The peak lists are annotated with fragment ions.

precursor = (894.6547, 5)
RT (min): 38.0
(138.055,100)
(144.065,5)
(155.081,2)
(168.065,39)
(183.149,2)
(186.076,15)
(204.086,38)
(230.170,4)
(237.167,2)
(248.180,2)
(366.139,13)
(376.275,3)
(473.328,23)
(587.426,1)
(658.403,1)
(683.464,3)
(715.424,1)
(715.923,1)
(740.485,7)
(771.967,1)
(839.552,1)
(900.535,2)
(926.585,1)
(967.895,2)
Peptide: no reliable match
Neutral mass: 4468.237 Da

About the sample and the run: Organism: Homo sapiens. Sample details: run type: fraction series; material: corneal stroma tissue (surgical lenticule); clinical group: myopia; tmt channels: low myopia (3 pools) and high myopia (3 pools); fraction: fraction 14. The digesting enzyme was trypsin. Which instrument and fragmentation? Q Exactive and HCD.